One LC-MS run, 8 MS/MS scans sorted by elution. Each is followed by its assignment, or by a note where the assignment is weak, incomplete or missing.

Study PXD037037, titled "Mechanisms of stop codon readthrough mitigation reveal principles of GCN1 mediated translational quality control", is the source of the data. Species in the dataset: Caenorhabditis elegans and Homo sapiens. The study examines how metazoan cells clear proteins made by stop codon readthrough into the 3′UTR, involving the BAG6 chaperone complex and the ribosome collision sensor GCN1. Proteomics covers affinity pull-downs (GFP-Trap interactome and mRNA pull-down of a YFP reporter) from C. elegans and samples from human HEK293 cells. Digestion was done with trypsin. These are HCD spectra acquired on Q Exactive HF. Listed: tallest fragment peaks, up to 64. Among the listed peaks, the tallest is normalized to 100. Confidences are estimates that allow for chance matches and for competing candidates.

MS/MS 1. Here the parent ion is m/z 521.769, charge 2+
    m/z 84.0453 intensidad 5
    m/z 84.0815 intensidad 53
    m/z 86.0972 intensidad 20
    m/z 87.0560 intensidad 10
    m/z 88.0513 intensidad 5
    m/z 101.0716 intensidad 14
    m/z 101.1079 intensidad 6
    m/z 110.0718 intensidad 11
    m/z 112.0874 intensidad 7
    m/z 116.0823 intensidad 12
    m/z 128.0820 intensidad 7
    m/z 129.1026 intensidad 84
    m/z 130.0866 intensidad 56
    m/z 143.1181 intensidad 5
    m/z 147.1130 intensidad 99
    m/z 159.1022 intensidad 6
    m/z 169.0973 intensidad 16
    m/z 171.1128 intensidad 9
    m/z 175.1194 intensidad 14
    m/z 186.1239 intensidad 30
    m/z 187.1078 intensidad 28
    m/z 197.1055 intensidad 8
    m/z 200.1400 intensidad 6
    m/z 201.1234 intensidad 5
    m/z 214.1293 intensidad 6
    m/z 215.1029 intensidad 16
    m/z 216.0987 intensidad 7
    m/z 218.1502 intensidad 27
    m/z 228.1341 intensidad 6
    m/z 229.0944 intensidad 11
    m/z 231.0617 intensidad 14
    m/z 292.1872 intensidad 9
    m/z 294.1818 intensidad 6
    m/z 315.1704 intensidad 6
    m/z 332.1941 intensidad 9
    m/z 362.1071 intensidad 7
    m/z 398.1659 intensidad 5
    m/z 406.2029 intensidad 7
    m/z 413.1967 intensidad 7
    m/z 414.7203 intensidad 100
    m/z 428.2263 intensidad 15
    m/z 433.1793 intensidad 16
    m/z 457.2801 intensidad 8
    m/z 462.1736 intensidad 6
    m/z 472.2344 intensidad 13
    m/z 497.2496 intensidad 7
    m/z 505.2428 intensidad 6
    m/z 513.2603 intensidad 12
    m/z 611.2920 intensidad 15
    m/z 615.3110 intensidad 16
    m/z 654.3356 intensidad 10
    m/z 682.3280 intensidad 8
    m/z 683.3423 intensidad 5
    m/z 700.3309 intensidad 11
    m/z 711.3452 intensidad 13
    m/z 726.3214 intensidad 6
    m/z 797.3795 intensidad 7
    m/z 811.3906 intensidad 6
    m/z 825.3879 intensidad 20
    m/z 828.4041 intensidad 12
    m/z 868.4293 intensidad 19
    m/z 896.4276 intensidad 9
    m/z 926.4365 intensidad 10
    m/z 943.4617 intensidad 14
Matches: {"VDGRPGENAK": "99%"}
Fragment assignments:
- 84.0453: Imm-E-H2O
- 84.0815: Imm-K-NH3
- 87.0560: Imm-N
- 101.1079: Imm-K
- 112.0874: Imm-R-NH3
- 129.1026: y1-H2O
- 130.0866: y1-NH3
- 147.1130: y1
- 187.1078: a2
- 200.1400: y2-H2O
- 201.1234: y2-NH3
- 214.1293: internal GR
- 215.1029: b2
- 218.1502: y2
- 315.1704: y3-NH3
- 332.1941: y3
- 398.1659: internal PGEN
- 406.2029: y8-NH3++
- 413.1967: b8++
- 414.7203: y8++
- 428.2263: b4
- 472.2344: y9++
- 513.2603: precursor-NH3++
- 615.3110: y6
- 711.3452: b7
- 825.3879: b8
- 868.4293: a9
- 896.4276: b9
- 926.4365: y9-NH3
- 943.4617: y9

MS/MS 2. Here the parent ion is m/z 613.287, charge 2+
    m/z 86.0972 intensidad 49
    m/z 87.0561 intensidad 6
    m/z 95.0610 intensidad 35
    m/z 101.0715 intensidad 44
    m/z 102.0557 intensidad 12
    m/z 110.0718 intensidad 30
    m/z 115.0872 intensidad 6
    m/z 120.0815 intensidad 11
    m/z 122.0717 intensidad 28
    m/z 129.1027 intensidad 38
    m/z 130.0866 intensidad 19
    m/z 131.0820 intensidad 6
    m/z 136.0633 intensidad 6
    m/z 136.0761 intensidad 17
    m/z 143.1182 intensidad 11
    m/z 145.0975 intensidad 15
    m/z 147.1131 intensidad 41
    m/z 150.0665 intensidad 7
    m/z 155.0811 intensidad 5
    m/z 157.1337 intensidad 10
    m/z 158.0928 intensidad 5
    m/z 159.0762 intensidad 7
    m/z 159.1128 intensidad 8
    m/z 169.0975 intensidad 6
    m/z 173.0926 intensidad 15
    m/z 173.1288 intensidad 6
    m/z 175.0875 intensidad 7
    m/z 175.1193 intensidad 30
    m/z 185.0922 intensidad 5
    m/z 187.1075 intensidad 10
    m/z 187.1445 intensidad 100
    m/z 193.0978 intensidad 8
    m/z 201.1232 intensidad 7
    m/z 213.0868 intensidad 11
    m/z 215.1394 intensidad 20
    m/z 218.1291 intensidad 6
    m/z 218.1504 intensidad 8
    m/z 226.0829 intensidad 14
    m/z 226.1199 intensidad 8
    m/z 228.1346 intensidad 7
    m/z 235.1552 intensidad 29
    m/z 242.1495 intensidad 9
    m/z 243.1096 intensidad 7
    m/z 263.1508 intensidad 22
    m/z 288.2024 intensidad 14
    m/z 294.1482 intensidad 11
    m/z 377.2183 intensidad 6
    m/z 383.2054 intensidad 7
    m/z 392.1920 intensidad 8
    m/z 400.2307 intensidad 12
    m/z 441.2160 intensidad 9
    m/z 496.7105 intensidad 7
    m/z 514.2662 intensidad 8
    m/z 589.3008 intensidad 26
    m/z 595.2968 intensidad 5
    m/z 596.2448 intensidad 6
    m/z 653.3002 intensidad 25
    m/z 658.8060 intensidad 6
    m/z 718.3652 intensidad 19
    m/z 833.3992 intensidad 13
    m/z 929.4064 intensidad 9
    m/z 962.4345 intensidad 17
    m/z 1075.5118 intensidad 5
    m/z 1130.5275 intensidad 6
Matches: {"TLQNDPDFM(+15.99)K selected as M+1": "99%"}
Fragment assignments:
- 86.0972: Imm-L/I
- 87.0561: Imm-N
- 101.0715: Imm-Q
- 120.0815: Imm-F
- 129.1027: y1-H2O
- 130.0866: y1-NH3
- 147.1131: y1
- 187.1445: a2
- 215.1394: b2
- 294.1482: y2
- 377.2183: y3-CH4SO
- 441.2160: y3
- 496.7105: y8-H2O++
- 589.3008: y5-CH4SO
- 653.3002: y5

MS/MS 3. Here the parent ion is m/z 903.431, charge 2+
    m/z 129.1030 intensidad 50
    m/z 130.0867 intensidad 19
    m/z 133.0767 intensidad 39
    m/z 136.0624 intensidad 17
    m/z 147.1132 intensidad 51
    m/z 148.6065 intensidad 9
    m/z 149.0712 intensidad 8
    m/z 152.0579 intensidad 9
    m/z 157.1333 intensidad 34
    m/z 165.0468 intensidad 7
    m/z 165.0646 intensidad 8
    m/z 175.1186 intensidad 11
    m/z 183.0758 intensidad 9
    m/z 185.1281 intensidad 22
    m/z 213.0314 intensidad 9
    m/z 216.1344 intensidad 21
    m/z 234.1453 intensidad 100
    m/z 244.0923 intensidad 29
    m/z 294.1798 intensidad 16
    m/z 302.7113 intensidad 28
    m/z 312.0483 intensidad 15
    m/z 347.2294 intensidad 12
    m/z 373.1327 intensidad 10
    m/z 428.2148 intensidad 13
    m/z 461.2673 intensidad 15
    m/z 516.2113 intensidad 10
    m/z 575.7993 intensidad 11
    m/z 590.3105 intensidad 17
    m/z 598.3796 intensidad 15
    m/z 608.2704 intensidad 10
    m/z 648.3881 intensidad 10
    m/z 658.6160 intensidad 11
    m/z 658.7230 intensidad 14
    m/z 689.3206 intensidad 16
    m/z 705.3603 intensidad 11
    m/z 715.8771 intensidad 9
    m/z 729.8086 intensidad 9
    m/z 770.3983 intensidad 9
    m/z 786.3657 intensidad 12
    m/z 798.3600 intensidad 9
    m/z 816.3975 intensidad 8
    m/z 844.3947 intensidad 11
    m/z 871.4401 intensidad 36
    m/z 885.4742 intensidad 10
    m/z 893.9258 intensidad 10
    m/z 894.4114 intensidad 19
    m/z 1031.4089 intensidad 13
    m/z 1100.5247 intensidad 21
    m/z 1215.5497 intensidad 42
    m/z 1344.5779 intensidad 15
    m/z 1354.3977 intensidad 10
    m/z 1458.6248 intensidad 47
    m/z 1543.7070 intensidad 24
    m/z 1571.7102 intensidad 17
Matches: {"ALQDEMRQQDENISK selected as M+1": "99%"}
Fragment assignments:
- 129.1030: y1-H2O
- 130.0867: y1-NH3
- 147.1132: y1
- 157.1333: a2
- 185.1281: b2
- 216.1344: y2-H2O
- 234.1453: y2
- 244.0923: internal QD
- 347.2294: y3
- 373.1327: internal QDE
- 428.2148: b4
- 461.2673: y4
- 590.3105: y5
- 608.2704: b10++
- 689.3206: y11++
- 729.8086: b12++
- 786.3657: b13++
- 816.3975: a7
- 844.3947: b7
- 893.9258: precursor-H2O++
- 894.4114: precursor-NH3++
- 1100.5247: b9
- 1215.5497: b10
- 1344.5779: b11
- 1458.6248: b12
- 1543.7070: a13
- 1571.7102: b13

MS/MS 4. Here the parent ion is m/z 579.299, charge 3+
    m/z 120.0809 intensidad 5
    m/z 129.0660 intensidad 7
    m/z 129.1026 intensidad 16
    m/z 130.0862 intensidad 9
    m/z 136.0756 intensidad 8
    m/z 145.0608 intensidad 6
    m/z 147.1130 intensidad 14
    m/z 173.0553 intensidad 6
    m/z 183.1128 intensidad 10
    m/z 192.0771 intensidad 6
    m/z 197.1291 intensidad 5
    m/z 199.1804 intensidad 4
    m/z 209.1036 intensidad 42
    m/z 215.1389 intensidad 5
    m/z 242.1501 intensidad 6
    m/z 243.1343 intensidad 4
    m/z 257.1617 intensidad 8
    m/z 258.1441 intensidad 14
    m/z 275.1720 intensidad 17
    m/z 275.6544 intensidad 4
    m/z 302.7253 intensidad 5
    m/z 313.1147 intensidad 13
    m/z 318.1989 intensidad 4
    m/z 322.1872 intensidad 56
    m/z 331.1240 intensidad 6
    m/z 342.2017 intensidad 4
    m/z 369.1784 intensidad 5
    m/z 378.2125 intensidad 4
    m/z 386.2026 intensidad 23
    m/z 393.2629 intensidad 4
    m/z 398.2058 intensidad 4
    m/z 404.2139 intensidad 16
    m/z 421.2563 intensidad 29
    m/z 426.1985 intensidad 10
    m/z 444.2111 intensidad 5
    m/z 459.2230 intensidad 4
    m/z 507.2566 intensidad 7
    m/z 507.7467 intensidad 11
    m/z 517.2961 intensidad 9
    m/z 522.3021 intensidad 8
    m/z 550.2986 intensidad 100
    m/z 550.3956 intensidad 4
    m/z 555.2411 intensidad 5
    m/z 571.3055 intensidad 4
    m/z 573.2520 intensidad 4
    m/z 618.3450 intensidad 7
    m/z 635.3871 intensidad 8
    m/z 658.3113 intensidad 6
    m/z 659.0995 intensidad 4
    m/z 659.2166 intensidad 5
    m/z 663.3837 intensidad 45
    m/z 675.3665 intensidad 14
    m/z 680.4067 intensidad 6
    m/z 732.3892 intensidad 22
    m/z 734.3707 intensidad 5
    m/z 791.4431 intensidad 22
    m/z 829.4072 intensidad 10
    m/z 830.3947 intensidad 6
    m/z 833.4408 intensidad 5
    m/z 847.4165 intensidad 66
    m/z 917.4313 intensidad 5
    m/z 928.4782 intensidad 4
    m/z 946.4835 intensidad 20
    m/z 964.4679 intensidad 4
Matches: {"KIEEAYVMLNGPDGAK selected as M+1": "75%"}
Fragment assignments:
- 129.1026: y1-H2O
- 130.0862: y1-NH3
- 136.0756: Imm-Y
- 147.1130: y1
- 257.1617: y3-H2O
- 258.1441: y3-NH3
- 275.1720: y3
- 386.2026: y8++
- 571.3055: b5
- 658.3113: y7
- 734.3707: b6
- 833.4408: b7
- 946.4835: b8-H2O
- 964.4679: b8

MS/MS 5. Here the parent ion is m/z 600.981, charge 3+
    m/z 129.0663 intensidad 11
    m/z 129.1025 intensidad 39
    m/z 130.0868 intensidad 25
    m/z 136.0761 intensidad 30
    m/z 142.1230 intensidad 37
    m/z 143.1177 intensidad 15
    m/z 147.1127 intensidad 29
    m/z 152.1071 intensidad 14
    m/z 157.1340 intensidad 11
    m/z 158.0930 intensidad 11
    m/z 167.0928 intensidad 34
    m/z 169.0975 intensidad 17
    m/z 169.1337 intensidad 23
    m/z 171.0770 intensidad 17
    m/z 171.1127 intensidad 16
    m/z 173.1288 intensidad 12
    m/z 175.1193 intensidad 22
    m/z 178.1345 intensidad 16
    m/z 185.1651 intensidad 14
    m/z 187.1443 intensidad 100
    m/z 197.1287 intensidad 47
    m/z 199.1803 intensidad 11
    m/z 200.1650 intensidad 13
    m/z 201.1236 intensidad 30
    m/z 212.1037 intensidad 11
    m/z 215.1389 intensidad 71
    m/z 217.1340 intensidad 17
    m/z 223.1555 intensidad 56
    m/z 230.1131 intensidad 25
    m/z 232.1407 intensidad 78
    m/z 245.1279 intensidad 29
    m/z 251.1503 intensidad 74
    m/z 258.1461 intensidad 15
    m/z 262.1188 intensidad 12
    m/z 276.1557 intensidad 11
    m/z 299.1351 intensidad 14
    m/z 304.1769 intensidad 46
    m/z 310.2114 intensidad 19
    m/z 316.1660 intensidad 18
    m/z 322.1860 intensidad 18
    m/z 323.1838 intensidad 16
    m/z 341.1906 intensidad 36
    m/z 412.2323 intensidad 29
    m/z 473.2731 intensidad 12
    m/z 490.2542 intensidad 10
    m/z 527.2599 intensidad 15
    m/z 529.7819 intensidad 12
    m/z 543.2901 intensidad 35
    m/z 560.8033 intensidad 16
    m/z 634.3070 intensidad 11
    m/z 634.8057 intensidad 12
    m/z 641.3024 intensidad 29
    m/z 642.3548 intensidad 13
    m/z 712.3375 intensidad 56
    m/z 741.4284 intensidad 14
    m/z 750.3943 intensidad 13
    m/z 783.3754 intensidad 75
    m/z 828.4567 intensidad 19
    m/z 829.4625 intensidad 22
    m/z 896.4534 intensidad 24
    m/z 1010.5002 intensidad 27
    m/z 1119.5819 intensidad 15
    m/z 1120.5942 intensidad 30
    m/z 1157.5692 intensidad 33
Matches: {"LTLSTQFNLAANDAH(+57.02)K": "90%"}
Fragment assignments:
- 129.1025: y1-H2O
- 130.0868: y1-NH3
- 147.1127: y1
- 187.1443: a2
- 197.1287: b2-H2O
- 215.1389: b2
- 310.2114: b3-H2O
- 323.1838: y2-H2O
- 341.1906: y2
- 412.2323: y3
- 527.2599: y4
- 634.3070: y11-H2O++
- 634.8057: y11-NH3++
- 641.3024: y5
- 712.3375: y6
- 783.3754: y7
- 896.4534: y8
- 1010.5002: y9
- 1157.5692: y10

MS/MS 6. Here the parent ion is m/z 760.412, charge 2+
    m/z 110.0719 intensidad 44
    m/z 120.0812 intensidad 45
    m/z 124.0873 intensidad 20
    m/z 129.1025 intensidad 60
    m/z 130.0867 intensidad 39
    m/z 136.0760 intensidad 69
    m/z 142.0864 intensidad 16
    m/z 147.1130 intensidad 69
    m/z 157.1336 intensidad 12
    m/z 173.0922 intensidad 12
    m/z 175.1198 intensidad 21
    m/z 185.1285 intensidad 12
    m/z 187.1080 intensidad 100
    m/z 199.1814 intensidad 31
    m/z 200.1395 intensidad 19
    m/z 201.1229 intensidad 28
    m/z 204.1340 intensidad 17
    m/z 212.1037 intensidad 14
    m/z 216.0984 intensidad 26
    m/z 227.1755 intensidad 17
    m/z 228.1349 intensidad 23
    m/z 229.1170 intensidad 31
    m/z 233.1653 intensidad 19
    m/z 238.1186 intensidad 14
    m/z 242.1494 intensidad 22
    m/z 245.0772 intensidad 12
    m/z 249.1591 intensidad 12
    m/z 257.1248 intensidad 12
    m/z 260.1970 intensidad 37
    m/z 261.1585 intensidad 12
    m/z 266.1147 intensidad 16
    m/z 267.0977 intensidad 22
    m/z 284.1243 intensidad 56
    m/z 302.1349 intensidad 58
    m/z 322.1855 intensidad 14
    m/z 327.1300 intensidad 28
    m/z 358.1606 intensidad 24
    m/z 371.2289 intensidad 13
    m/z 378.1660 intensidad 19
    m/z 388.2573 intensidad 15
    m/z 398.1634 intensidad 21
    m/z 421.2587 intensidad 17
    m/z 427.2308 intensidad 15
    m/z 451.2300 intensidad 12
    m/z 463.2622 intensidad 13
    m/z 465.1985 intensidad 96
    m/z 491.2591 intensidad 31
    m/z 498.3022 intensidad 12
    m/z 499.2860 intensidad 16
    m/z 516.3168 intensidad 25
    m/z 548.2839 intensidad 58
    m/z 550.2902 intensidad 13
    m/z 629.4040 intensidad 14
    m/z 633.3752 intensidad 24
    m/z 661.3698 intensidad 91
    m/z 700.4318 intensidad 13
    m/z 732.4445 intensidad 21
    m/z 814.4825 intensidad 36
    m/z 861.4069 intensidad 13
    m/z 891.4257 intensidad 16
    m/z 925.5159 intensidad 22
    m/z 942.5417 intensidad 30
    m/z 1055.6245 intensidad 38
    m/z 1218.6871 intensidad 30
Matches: {"DK(+58.01)YLQNAIQQLK": "75%"}
Fragment assignments:
- 129.1025: y1-H2O
- 130.0867: y1-NH3
- 136.0760: Imm-Y
- 147.1130: y1
- 260.1970: y2
- 284.1243: b2-H2O
- 302.1349: b2
- 371.2289: y3-NH3
- 388.2573: y3
- 427.2308: internal LQNA
- 463.2622: y8-NH3++
- 465.1985: b3
- 498.3022: y4-H2O
- 499.2860: y4-NH3
- 516.3168: y4
- 629.4040: y5
- 700.4318: y6
- 814.4825: y7
- 891.4257: b7
- 925.5159: y8-NH3
- 942.5417: y8
- 1055.6245: y9
- 1218.6871: y10

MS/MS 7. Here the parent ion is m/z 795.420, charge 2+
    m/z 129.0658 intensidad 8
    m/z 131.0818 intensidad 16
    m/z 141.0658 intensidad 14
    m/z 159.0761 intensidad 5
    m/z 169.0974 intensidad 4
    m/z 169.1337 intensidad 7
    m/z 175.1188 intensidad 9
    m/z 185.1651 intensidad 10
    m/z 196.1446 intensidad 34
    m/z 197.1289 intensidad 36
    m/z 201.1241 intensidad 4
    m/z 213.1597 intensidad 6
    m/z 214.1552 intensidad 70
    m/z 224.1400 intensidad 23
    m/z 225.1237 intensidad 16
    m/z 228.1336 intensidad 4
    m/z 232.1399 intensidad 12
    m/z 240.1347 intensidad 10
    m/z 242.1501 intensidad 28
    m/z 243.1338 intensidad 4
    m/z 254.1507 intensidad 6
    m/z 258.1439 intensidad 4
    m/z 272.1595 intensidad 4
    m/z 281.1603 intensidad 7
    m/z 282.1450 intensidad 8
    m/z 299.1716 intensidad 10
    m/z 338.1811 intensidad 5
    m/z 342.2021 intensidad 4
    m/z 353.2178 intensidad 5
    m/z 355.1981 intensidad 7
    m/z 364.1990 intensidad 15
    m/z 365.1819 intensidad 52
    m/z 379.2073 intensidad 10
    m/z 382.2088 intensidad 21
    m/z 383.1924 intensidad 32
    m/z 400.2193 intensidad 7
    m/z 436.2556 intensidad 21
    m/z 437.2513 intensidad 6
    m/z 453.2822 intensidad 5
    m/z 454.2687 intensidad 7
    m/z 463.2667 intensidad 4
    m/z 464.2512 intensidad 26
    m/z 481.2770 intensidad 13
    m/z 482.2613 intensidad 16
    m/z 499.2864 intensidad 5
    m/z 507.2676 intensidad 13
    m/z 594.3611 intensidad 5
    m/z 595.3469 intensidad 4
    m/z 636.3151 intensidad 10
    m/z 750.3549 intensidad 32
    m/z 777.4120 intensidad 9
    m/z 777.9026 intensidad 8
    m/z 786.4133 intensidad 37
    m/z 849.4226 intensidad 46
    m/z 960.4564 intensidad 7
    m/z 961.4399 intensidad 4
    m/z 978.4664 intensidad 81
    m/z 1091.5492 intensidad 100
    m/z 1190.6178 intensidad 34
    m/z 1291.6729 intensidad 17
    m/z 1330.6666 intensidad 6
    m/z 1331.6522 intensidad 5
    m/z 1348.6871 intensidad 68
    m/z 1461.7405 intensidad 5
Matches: {"QLGTVIEVNEQFGR": "99%"}
Fragment assignments:
- 131.0818: internal GT-CO
- 141.0658: internal GT-H2O
- 159.0761: internal GT
- 175.1188: y1
- 185.1651: internal VI-CO
- 201.1241: internal TV
- 213.1597: internal VI
- 214.1552: a2
- 224.1400: b2-H2O
- 225.1237: b2-NH3
- 232.1399: y2
- 240.1347: internal GTV-H2O
- 242.1501: b2
- 243.1338: internal IE
- 254.1507: internal LGT-H2O
- 258.1439: internal GTV
- 272.1595: internal LGT
- 281.1603: b3-H2O
- 282.1450: b3-NH3
- 299.1716: b3
- 342.2021: internal VIE
- 379.2073: y3
- 382.2088: b4-H2O
- 383.1924: b4-NH3
- 400.2193: b4
- 481.2770: b5-H2O
- 482.2613: b5-NH3
- 499.2864: b5
- 507.2676: y4
- 594.3611: b6-H2O
- 595.3469: b6-NH3
- 636.3151: y5
- 750.3549: y6
- 786.4133: precursor-H2O++
- 849.4226: y7
- 960.4564: y8-H2O
- 961.4399: y8-NH3
- 978.4664: y8
- 1091.5492: y9
- 1190.6178: y10
- 1291.6729: y11
- 1330.6666: y12-H2O
- 1331.6522: y12-NH3
- 1348.6871: y12

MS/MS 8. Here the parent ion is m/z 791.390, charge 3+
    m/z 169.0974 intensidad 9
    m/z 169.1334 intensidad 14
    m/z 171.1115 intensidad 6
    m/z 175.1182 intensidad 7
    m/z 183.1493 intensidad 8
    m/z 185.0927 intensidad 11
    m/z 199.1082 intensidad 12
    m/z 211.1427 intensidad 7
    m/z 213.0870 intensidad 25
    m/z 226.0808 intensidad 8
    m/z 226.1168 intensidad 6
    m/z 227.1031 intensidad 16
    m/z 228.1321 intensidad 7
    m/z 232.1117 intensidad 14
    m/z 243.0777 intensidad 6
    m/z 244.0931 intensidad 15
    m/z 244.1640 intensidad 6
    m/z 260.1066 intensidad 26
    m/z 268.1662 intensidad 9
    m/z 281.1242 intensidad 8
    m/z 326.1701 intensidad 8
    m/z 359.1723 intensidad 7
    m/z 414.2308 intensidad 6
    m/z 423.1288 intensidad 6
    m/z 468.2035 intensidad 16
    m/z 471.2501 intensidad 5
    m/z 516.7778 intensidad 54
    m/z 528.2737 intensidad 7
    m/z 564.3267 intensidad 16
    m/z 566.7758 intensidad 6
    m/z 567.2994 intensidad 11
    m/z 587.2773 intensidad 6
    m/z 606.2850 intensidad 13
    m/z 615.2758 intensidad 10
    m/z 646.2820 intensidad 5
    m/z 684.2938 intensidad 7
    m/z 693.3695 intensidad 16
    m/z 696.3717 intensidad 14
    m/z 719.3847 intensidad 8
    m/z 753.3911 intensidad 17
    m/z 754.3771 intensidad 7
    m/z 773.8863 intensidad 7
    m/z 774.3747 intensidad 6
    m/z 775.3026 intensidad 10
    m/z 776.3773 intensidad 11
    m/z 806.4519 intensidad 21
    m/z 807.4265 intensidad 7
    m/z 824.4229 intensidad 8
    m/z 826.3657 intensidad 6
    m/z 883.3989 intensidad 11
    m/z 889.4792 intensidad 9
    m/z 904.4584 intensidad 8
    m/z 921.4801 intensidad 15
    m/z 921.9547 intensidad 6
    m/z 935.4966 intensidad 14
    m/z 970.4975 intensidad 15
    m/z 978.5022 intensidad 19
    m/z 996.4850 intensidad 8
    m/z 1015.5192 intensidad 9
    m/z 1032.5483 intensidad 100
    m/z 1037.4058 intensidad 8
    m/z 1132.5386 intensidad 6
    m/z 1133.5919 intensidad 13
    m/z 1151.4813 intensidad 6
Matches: {"IPDP(+15.99)C(+57.02)NIGLNETPEIENRFK": "70%"}
Fragment assignments:
- 183.1493: a2
- 211.1427: b2
- 326.1701: b3
- 516.7778: y8++
- 564.3267: y4
- 567.2994: y9++
- 693.3695: y5
- 773.8863: y13++
- 806.4519: y6
- 826.3657: b7
- 883.3989: b8
- 935.4966: y7
- 996.4850: b9
- 1015.5192: y8-NH3
- 1032.5483: y8
- 1133.5919: y9